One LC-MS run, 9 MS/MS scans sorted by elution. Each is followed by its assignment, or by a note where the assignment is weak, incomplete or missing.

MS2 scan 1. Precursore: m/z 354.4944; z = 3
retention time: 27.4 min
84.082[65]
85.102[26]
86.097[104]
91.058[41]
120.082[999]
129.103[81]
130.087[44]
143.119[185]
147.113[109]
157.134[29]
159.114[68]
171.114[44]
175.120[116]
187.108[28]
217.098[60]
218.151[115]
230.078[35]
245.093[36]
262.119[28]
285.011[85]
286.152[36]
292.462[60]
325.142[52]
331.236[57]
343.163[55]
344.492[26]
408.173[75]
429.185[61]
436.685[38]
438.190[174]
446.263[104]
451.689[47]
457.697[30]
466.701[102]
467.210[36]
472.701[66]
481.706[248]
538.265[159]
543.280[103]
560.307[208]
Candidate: no peptide assigned

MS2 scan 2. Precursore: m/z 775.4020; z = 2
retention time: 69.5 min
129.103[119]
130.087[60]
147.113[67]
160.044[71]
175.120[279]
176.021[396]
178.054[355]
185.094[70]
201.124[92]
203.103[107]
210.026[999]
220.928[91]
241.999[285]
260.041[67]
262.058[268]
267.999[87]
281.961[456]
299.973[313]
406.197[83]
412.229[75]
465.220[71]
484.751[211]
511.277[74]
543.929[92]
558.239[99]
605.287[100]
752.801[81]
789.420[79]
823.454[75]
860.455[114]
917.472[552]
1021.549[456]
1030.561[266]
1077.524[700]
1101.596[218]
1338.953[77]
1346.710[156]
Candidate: TTSSAALGAALAQSGDK selected as M+1 (prob. 99%)
Peak annotations: y1-H2O at 129.103; y1-NH3 at 130.087; y1 at 147.113; b2-H2O at 185.094; b2 at 203.103; y4 at 406.197; y6 at 605.287; y8 at 789.420; y9 at 860.455; y10 at 917.472; y11 at 1030.561; y12 at 1101.596; y15 at 1346.710

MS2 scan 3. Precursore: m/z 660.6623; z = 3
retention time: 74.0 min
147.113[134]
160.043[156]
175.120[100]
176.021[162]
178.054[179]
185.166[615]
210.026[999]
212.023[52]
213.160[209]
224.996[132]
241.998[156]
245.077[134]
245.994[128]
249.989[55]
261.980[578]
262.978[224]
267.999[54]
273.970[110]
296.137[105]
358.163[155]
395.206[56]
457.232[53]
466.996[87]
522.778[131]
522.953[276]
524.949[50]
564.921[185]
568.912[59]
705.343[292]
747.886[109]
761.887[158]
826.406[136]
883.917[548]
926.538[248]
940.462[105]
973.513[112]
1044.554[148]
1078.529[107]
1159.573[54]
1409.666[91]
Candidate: VLDEISYDAPDRNGTSVK selected as M+1 (prob. 99%)
Peak annotations: y1 at 147.113; a2 at 185.166; b2 at 213.160; internal LDE at 358.163; b4 at 457.232; y10(2+) at 522.778; y13(2+) at 705.343; y14(2+) at 761.887; y15(2+) at 826.406; y16(2+) at 883.917; y17(2+) at 940.462; y9 at 973.513; y10 at 1044.554; y11 at 1159.573; y13 at 1409.666

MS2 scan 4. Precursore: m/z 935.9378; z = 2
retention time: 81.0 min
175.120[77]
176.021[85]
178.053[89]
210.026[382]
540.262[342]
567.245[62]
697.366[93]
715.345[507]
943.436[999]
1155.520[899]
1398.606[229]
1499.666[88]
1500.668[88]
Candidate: LGLSTGGEPDPMPNAEER selected as M+1 (prob. 90%)
Peak annotations: y1 at 175.120; b8-H2O at 697.366; y6 at 715.345; y8 at 943.436; y10 at 1155.520; y13 at 1398.606; y14 at 1499.666; y14 isotope at 1500.668

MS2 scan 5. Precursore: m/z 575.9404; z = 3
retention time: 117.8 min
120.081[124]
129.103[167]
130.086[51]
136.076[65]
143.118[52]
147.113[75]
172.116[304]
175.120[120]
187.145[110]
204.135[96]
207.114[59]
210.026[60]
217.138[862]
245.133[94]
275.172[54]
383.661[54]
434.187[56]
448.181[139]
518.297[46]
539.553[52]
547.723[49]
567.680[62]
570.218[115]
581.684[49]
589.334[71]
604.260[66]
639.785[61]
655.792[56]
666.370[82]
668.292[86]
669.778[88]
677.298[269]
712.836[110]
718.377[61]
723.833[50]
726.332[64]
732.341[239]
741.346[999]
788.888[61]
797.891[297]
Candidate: MIGPSLEEISNELAGK and a calcium ion in place of two protons (+37.947 Da), position not fixed by the fragments (prob. 40%)
Peak annotations: y1-H2O at 129.103; y1-NH3 at 130.086; y1 at 147.113; y2 at 204.135; a2 at 217.138; b2 at 245.133; y3 at 275.172; y12-NH3(2+) at 655.792; y13(2+) at 712.836; y7 at 718.377; y14-H2O(2+) at 732.341; y14(2+) at 741.346; y15-H2O(2+) at 788.888; y15(2+) at 797.891

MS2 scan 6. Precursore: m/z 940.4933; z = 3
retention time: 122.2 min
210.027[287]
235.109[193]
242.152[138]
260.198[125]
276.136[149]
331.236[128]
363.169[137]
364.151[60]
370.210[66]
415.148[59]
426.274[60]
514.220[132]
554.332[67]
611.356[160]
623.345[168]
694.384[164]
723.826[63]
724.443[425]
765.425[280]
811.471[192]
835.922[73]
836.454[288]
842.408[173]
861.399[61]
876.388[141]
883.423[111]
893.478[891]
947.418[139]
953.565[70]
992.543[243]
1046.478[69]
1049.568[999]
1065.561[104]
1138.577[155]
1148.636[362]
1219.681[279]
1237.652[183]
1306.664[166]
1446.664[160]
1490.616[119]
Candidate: AILQGAGISPDDVSFQAVGVGAAAYEALK selected as M+1 (prob. 99%)
Peak annotations: internal SF at 235.109; internal LQ at 242.152; y2 at 260.198; internal FQ at 276.136; y3 at 331.236; internal SFQ at 363.169; internal AYE at 364.151; internal LQGA at 370.210; internal SPDD at 415.148; b4 at 426.274; internal PDDVS at 514.220; b6 at 554.332; b7 at 611.356; y5 at 623.345; y6 at 694.384; b8 at 724.443; y7 at 765.425; b9 at 811.471; y8 at 836.454; y9 at 893.478; y10 at 992.543; y11 at 1049.568; b12 at 1138.577; y12 at 1148.636; y13 at 1219.681; b13 at 1237.652; b14-H2O at 1306.664

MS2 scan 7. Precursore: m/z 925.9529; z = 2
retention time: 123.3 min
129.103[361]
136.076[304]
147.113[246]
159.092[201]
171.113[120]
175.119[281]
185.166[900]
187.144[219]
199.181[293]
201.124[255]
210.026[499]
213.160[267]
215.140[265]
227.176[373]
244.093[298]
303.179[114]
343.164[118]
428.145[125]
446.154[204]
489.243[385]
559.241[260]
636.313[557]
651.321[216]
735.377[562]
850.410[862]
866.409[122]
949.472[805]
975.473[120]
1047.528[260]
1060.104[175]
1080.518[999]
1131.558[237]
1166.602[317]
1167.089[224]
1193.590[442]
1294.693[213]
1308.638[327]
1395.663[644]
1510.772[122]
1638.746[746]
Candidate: VIN(deam)GASDLMVDVFGEAGR (prob. 98%)
Peak annotations: y1 at 175.119; a2 at 185.166; b2 at 213.160; internal N(deam)GA at 244.093; y3 at 303.179; y5 at 489.243; y6 at 636.313; y7 at 735.377; y8 at 850.410; y9 at 949.472; y10 at 1080.518; y11 at 1193.590; y12 at 1308.638; y13 at 1395.663; y16 at 1638.746

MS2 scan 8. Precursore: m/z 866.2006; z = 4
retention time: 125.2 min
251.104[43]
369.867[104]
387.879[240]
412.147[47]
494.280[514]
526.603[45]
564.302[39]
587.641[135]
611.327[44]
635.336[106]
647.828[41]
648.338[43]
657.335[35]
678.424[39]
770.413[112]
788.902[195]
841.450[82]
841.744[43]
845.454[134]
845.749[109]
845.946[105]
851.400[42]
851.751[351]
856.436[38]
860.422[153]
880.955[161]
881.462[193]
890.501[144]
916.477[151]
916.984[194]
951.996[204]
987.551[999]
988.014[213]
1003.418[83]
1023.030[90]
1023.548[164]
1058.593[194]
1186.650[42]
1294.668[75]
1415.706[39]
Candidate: KALPGDHFPSPFPNAIAAAAANN(deam)GAAPPDFSLIAK selected as M+2 (prob. 75%); or KALPGDHFPSPFPNAIAAAAAN(deam)NGAAPPDFSLIAK selected as M+2 (prob. 15%)
Peak annotations for the leading candidate: y9(2+) at 494.280; b17(3+) at 587.641; b18(3+) at 611.327; b12(2+) at 647.828; y6 at 678.424; b15(2+) at 788.902; b16(2+) at 845.454; b17(2+) at 880.955; b17(2+) isotope at 881.462; y8 at 890.501; b18(2+) at 916.477; b18(2+) isotope at 916.984; b19(2+) at 951.996; y9 at 987.551; b21(2+) at 1023.030; y10 at 1058.593; y12 at 1186.650; b12 at 1294.668; y14 at 1415.706

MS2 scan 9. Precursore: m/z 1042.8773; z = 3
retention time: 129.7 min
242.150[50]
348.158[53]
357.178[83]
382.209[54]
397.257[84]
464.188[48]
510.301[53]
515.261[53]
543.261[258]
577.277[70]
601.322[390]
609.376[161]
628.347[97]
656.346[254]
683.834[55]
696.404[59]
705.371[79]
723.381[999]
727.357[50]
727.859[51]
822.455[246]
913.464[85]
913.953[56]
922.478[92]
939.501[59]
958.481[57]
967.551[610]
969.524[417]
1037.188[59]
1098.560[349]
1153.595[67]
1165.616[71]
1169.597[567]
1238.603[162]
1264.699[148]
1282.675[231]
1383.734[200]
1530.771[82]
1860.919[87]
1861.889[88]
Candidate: LGADWIKPGNLVSN(deam)GAFTLAEFVPNDHIK selected as M+2 (prob. 90%)
Peak annotations: b3 at 242.150; internal AEF at 348.158; b4 at 357.178; internal PGNL at 382.209; y3 at 397.257; internal PNDH at 464.188; a5 at 515.261; b5 at 543.261; internal PNDHI at 577.277; a6 at 628.347; b6 at 656.346; y6-H2O at 705.371; y6 at 723.381; y7 at 822.455; b18-NH3(2+) at 913.464; y8 at 969.524; y9 at 1098.560; b11 at 1165.616; y10 at 1169.597; b12 at 1264.699; y11 at 1282.675; y12 at 1383.734; y13 at 1530.771; y17 at 1860.919

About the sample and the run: Proteins were digested with trypsin. MS instrument: Q Exactive.